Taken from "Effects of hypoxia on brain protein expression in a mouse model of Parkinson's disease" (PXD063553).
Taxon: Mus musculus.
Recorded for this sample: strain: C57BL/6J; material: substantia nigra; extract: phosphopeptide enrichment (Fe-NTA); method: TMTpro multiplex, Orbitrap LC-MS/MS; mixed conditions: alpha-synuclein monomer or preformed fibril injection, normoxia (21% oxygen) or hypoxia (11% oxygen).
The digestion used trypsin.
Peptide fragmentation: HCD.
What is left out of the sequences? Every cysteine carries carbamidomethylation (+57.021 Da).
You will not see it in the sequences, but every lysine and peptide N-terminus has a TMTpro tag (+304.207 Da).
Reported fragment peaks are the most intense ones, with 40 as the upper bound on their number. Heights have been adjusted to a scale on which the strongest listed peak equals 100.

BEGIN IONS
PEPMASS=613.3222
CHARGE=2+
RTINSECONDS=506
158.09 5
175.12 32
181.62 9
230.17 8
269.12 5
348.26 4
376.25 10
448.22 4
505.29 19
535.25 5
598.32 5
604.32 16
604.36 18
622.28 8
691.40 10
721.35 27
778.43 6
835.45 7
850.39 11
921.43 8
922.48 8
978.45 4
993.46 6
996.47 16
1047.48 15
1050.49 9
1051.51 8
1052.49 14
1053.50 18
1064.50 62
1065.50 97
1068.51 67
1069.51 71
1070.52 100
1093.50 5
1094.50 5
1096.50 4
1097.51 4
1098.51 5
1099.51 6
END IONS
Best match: AEVSSGSER
Assignment confidence: confident
Chemical formula: C43[13C]7H85N13[15N]2O20
Calculated monoisotopic mass: 1224.6271 Da
Error: +2.3 ppm
Intensity explained: 26%
Protein: Adenylate kinase isoenzyme 1 (Ak1, Q9R0Y5)
Order not fixed by the main ion series: none
Peak labels: 175.12 (y1) | 721.35 (y7) | 505.29 (b2) | 604.36 (b3) | 604.32 (p-18^2+) | 850.39 (y8) | 376.25 (b1) | 691.40 (b4) | 922.48 (b7) | 622.28 (y6) | 835.45 (b6) | 778.43 (b5) | 535.25 (y5) | 158.09 (y1-17) | 348.26 (a1) | 448.22 (y4)